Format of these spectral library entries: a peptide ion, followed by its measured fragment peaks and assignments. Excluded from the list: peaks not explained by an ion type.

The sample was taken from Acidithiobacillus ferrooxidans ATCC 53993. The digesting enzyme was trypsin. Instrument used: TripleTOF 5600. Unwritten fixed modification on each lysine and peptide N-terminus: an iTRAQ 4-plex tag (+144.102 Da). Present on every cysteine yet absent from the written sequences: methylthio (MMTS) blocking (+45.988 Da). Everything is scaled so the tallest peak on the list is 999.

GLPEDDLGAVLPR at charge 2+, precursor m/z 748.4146
  145.1100 <171> intact tag
  202.1314 <283> b1+
  272.1703 <130> y2+
  287.2173 <278> a2+
  315.2178 <206> b2+
  612.3677 <179> y6+
  656.3387 <135> b5+
  725.4534 <465> y7+
  753.3610 <99> b6-H2O+
  771.3477 <193> b6+
  840.4872 <312> y8+
  955.5054 <195> y9+
  1012.5144 <196> b9+
  1084.5547 <173> y10+
  1181.5962 <999> y11+
Est. probability: 99%

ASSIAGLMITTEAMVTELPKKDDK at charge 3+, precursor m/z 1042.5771
  242.1491 <140> int IAG
  291.2157 <338> y1+
  303.1784 <123> b2+
  332.1454 <123> int TTE
  362.2136 <138> a3+
  372.1996 <733> b3-H2O+
  388.2285 <399> y2-H2O+
  390.2101 <703> b3+
  406.2387 <188> y2+
  485.2877 <403> b4-H2O+
  503.2935 <448> b4+
  574.3297 <519> b5+
  631.3523 <999> b6+
  716.4420 <269> a7+
  744.4304 <920> b7+
  793.4501 <239> y4+
  875.4732 <627> b8+
  988.5502 <209> b9+
  1065.6409 <132> y5+
  1089.5902 <226> b10+
  1162.7119 <856> y6+
  1275.7881 <190> y7+
  1276.6764 <157> y19++
  1390.7444 <164> b13+
  1505.8667 <408> y9+
  1604.9440 <215> y10+
Est. probability: 99%

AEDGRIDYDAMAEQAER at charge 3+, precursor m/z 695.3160
  112.0877 <121> imm R-NH3
  158.0938 <112> y1-NH3+
  175.1217 <194> y1+
  274.1211 <128> int AMA
  287.1344 <194> y2-NH3+
  358.1652 <121> y3-NH3+
  442.2241 <331> b7-H2O++
  460.2193 <332> b3+
  503.2496 <256> y4+
  517.2382 <215> b4+
  656.3063 <244> b5-NH3+
  686.3144 <170> y6-NH3+
  691.3086 <145> b11++
  703.3343 <442> y6+
  834.3817 <148> y7+
  884.4407 <170> b7-NH3+
  901.4467 <411> b7+
  905.4194 <999> y8+
  1002.4287 <152> y9-H2O+
  1020.4263 <243> y9+
  1179.5264 <580> b9+
  1183.5104 <484> y10+
  1250.5563 <266> b10+
  1298.5253 <328> y11+
  1452.6665 <317> b12+
  1868.7811 <139> y16+
Est. probability: 99%

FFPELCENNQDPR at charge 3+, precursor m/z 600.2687
  120.0811 <40> imm F
  145.1097 <149> intact tag
  175.1180 <192> y1+
  245.1276 <33> int FP
  255.1443 <146> y2-NH3+
  264.1792 <60> a1+
  272.1726 <999> y2+
  292.1781 <209> b1+
  370.1648 <38> y3-NH3+
  411.2530 <44> a2+
  439.2444 <292> b2+
  629.2992 <53> y5+
  637.3425 <92> a4+
  665.3343 <351> b4+
  743.3455 <81> y6+
  750.4312 <50> a5+
  778.4254 <108> b5+
  855.3607 <33> y7-NH3+
  872.3905 <50> y7+
  927.4305 <42> b6+
  1004.3634 <31> y8-NH3+
  1021.3779 <55> y8+
Est. probability: 99%

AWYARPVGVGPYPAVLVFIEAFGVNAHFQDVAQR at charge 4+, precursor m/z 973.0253
  110.0741 <88> imm H
  120.0833 <165> imm F
  286.1488 <76> y2-NH3+
  374.2129 <98> y3+
  381.2459 <91> int PAVL
  402.2298 <86> b2+
  473.2782 <332> y4+
  565.2814 <120> b3+
  588.2992 <89> y5+
  636.3242 <99> b4+
  699.3380 <73> y6-NH3+
  716.3641 <125> y6+
  775.3895 <145> b5-NH3+
  792.4219 <142> b5+
  863.4283 <282> y7+
  960.5412 <75> a7+
  988.5458 <75> b7+
  1000.4875 <273> y8+
  1027.5743 <93> b8-H2O+
  1045.5542 <105> b8+
  1071.5300 <207> y9+
  1116.6329 <75> a9+
  1144.6232 <216> b9+
  1168.5542 <85> y10-NH3+
  1173.6456 <105> a10+
  1185.5597 <310> y10+
  1201.6495 <232> b10+
  1284.6412 <109> y11+
  1341.6501 <312> y12+
  1433.7582 <475> a12+
  1461.7571 <999> b12+
  1488.7107 <174> y13+
  1558.8093 <71> b13+
  1559.7543 <169> y14+
  1601.8453 <101> a14+
  1629.8413 <597> b14+
  1670.7959 <81> y15-H2O+
  1688.7665 <190> y15+
  1700.9246 <100> a15+
  1728.9066 <256> b15+
  1841.9979 <146> b16+
Est. probability: 90%